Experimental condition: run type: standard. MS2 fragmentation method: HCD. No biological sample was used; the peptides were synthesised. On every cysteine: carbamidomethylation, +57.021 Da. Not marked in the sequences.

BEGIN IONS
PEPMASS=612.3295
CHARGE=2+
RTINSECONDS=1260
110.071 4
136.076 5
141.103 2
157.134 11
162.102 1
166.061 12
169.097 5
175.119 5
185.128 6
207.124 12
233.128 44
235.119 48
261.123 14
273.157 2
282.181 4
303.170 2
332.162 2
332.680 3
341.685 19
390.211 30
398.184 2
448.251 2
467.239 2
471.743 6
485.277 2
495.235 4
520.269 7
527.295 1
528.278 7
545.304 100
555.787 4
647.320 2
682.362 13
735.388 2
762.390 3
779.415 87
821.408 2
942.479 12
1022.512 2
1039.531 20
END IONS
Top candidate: LAPYPHPATTR (0.99)
PTMs: none | Molecular formula: C56H86N16O15 | Theoretical neutral mass: 1222.6459 Da | Precursor error: -1.2 ppm | Measured neutral mass: 1222.644 Da | Residues whose order the peaks leave open: A8-T10
Annotation: H immonium (110.071); Y immonium (136.076); int(AP-CO) (141.103); a2 (157.134); int(AP) (169.097); y1 (175.119); b2 (185.128); int(PH-CO) (207.124); int(PY-CO) (233.128); int(PH) (235.119); int(PY) (261.123); y5++ (273.157); b3 (282.181); int(APY) (332.162); y6-H2O++ (332.680); y6++ (341.685); y7++ (390.211); int(YPH) (398.184); y4 (448.251); y8++ (471.743); int(PYPH) (495.235); y9++ (520.269); y5-H2O (527.295); y5-NH3 (528.278); y5 (545.304); y10++ (555.787); y6 (682.362); y7-NH3 (762.390); y7 (779.415); y8 (942.479); y9-NH3 (1022.512); y9 (1039.531)